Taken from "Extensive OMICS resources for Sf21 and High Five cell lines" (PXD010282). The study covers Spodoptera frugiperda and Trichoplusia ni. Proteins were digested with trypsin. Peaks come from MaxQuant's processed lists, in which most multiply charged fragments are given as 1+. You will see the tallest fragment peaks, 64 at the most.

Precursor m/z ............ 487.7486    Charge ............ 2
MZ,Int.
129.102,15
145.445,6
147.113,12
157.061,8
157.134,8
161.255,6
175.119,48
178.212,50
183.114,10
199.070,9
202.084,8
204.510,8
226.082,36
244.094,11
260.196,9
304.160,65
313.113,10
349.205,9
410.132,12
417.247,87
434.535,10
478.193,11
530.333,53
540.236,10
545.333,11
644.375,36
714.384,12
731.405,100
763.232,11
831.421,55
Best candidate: ENSNLLER (very high, 99%)
Modified residues: none
Molecular formula: C39H67N13O16
Precursor mass error: -0.2 ppm
Share of listed intensity explained: 65%
Bond coverage: 6 of 7
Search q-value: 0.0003
Measured neutral mass: 973.483 Da
Ion assignments:
mz,ion
175.119,y1
304.160,y2
417.247,y3
530.333,y4
644.375,y5
731.405,y6
244.094,b2
714.384,y6-NH3
226.082,b2-H2O
313.113,b3-H2O
540.236,b5-H2O
202.084,internal-NS